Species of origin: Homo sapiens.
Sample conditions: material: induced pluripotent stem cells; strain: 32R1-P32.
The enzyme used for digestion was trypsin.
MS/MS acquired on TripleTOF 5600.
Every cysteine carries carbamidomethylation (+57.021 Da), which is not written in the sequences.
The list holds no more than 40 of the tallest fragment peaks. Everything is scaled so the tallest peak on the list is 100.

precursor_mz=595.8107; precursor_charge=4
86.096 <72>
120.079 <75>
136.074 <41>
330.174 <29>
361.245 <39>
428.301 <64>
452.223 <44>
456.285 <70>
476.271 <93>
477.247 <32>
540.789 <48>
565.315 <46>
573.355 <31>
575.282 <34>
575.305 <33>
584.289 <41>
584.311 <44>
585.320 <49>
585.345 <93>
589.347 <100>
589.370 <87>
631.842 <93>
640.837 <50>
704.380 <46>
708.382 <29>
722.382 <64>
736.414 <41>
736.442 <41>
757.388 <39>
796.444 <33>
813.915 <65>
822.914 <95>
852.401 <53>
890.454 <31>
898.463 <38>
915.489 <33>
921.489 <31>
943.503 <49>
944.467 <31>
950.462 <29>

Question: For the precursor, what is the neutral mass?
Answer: Neutral mass: 2379.214 Da; formula: (m/z − 1.00728) × 4.

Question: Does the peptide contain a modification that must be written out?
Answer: Modifications to report: none.

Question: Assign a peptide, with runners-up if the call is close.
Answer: RVSIEPNFHSLYSNFLDTLK
Match probability: 0.99

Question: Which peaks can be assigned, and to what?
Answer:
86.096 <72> [L/I immonium]
120.079 <75> [b2-NH3^2+]
136.074 <41> [Y immonium]
330.174 <29> [?]
361.245 <39> [y3]
428.301 <64> [a4]
452.223 <44> [?]
456.285 <70> [b4]
476.271 <93> [y4]
477.247 <32> [?]
540.789 <48> [b9^2+]
565.315 <46> [?]
573.355 <31> [?]
575.282 <34> [b10-H2O^2+]
575.305 <33> [?]
584.289 <41> [b10^2+]
584.311 <44> [?]
585.320 <49> [?]
585.345 <93> [b5]
589.347 <100> [y5]
589.370 <87> [?]
631.842 <93> [b11-H2O^2+]
640.837 <50> [b11^2+]
704.380 <46> [?]
708.382 <29> [?]
722.382 <64> [b12^2+]
736.414 <41> [y6]
736.442 <41> [?]
757.388 <39> [b13-NH3^2+]
796.444 <33> [b7]
813.915 <65> [b14-H2O^2+]
822.914 <95> [b14^2+]
852.401 <53> [?]
890.454 <31> [?]
898.463 <38> [y15^2+]
915.489 <33> [?]
921.489 <31> [?]
943.503 <49> [b8]
944.467 <31> [b16-NH3^2+]
950.462 <29> [?]